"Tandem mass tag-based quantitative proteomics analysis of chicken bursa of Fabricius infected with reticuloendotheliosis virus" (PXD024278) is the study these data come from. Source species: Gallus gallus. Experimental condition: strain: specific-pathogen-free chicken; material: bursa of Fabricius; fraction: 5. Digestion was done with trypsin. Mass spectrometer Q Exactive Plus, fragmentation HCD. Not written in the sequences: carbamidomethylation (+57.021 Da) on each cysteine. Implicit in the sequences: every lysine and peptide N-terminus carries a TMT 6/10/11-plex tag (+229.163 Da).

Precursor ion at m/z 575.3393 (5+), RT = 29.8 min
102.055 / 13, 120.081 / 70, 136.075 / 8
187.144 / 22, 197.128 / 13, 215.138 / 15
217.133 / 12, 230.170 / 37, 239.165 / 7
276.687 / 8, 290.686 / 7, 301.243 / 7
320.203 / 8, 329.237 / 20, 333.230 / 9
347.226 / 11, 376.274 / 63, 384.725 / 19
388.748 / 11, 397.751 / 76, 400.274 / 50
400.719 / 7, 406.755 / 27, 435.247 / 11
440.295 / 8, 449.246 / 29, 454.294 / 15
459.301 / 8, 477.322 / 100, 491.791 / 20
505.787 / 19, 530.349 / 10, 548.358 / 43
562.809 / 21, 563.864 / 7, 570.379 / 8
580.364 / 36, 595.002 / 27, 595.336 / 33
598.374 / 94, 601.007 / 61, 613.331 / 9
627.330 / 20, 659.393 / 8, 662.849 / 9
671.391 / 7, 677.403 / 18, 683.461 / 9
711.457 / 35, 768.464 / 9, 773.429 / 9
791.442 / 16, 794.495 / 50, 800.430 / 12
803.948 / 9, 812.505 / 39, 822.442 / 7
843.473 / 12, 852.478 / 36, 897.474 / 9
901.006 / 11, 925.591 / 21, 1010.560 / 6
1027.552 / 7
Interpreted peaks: y2 = 477.322, b4 = 598.374, imm. F = 120.081, y1 = 376.274, y12³⁺ = 601.007, b2 = 400.274, b6-H2O = 794.495, y3 = 548.358, b6 = 812.505, intact tag = 230.170, b4-H2O = 580.364, y11²⁺ = 852.478, b5 = 711.457, int TI-CO = 187.144, b7 = 925.591, b1 = 329.237, y4 = 677.403, y5 = 791.442, int TI = 215.138, imm. E = 102.055, int TI-H2O = 197.128, int PSKEE = 800.430, y11-H2O²⁺ = 843.473, y12²⁺ = 901.006, y3-H2O = 530.349, y5-H2O = 773.429, a5 = 683.461, y10²⁺ = 803.948, y4-H2O = 659.393, a4 = 570.379, int PSKE = 671.391, y2²⁺ = 239.165, a1 = 301.243
Peptide matches:
1) VAPTITLFPPSKEELNEATK (high, 99%)
Theoretical neutral mass: 2871.6566 Da | Precursor error: +1.2 ppm | Matched intensity: 67% | Cleavages seen: 14 of 19 | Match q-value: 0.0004 | Precursor neutral mass: 2871.660 Da